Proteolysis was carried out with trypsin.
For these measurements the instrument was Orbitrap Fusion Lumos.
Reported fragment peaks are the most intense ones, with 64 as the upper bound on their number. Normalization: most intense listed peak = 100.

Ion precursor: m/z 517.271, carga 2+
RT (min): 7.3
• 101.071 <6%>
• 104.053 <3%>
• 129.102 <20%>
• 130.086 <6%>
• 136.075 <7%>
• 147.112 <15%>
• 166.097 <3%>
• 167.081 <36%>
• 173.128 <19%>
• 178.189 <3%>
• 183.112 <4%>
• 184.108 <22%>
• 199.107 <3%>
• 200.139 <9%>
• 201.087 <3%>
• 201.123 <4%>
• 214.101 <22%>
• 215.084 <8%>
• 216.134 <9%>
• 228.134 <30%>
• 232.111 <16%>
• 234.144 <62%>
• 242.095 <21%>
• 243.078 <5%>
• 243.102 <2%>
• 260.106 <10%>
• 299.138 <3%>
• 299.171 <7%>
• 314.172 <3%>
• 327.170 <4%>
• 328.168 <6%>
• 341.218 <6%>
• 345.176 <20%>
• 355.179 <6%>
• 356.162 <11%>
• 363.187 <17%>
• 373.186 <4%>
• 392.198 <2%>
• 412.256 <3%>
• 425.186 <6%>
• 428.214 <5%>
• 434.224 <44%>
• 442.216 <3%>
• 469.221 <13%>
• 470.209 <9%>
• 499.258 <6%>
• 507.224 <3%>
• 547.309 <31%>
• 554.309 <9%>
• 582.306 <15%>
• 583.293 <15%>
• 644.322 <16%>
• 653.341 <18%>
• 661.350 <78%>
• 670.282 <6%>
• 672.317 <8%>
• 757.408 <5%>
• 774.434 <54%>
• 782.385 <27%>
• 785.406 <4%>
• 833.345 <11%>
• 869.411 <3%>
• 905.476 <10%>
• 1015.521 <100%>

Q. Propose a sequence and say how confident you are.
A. QMINLAESK 0.99

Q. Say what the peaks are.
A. 661.350 = y6; 234.144 = y2; 774.434 = y7; 434.224 = y4; 547.309 = y5; 228.134 = IN internal; 782.385 = b7-H2O; 242.095 = b2-H2O; 129.102 = y1-H2O; 345.176 = y3-H2O; 653.341 = b6-H2O; 363.187 = y3; 232.111 = a2; 644.322 = y6-NH3; 147.112 = y1; 582.306 = b5-H2O; 583.293 = b5-NH3; 469.221 = b4-H2O; 356.162 = b3-NH3; 260.106 = b2; 905.476 = y8; 470.209 = b4-NH3; 200.139 = IN-CO internal; 216.134 = y2-H2O; 299.171 = NLA internal; 355.179 = b3-H2O; 341.218 = INL internal; 101.071 = a1; 130.086 = y1-NH3; 757.408 = y7-NH3; 428.214 = NLAE internal; 243.078 = b2-NH3; 373.186 = b3; 869.411 = b8-H2O; 412.256 = INLA internal; 314.172 = LAE internal; 201.087 = AE internal; 104.053 = Imm-M

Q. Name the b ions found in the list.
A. b2 and b3.